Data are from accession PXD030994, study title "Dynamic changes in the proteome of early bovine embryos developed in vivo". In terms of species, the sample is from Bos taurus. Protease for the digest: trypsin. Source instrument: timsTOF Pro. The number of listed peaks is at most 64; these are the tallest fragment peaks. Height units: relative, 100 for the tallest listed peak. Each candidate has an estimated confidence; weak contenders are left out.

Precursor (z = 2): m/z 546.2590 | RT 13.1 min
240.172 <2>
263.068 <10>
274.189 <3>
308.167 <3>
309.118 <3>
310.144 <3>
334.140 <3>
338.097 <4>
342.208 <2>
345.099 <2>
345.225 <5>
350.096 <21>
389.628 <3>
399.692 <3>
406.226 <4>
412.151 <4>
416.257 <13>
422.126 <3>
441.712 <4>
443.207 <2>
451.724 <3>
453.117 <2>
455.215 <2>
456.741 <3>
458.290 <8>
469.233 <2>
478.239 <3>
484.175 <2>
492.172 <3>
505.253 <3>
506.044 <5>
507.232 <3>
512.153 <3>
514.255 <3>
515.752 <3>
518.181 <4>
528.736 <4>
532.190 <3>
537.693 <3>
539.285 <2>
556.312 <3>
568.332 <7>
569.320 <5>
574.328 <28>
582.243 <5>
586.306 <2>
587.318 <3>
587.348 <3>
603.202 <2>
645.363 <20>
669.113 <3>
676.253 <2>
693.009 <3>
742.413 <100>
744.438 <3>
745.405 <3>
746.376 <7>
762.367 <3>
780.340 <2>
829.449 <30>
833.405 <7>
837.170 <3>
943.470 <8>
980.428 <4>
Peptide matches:
1) M[Oxidation]DSPASAAAVR (confident)
Molecular formula: C43H74N14O17S
Intensity explained: 59%
Bond coverage: 7 of 10
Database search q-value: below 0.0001
Protein match: Aldo-keto reductase family 7 member A2 (AKR7A2, A0AAA9S338)
Position in protein: 170-180
Taxon: Bos taurus
Stretches of unproven order: M1-D2, S6-A7, V10-R11
Annotated peaks:
240.172 <2> = ?
263.068 <10> = b2
274.189 <3> = y2
308.167 <3> = ?
309.118 <3> = ?
310.144 <3> = ?
334.140 <3> = ?
338.097 <4> = ?
342.208 <2> = ?
345.099 <2> = ?
345.225 <5> = y3
350.096 <21> = b3
389.628 <3> = ?
399.692 <3> = ?
406.226 <4> = y9-H2O++
412.151 <4> = ?
416.257 <13> = y4
422.126 <3> = ?
441.712 <4> = ?
443.207 <2> = ?
451.724 <3> = ?
453.117 <2> = ?
455.215 <2> = ?
456.741 <3> = ?
458.290 <8> = ?
469.233 <2> = ?
478.239 <3> = ?
484.175 <2> = ?
492.172 <3> = ?
505.253 <3> = ?
506.044 <5> = ?
507.232 <3> = ?
512.153 <3> = ?
514.255 <3> = precursor-CH4SO++
515.752 <3> = ?
518.181 <4> = b5
528.736 <4> = ?
532.190 <3> = ?
537.693 <3> = ?
539.285 <2> = ?
556.312 <3> = y6-H2O
568.332 <7> = ?
569.320 <5> = ?
574.328 <28> = y6
582.243 <5> = ?
586.306 <2> = ?
587.318 <3> = ?
587.348 <3> = ?
603.202 <2> = ?
645.363 <20> = y7
669.113 <3> = ?
676.253 <2> = b7
693.009 <3> = ?
742.413 <100> = y8
744.438 <3> = ?
745.405 <3> = ?
746.376 <7> = ?
762.367 <3> = ?
780.340 <2> = ?
829.449 <30> = y9
833.405 <7> = ?
837.170 <3> = ?
943.470 <8> = ?
980.428 <4> = ?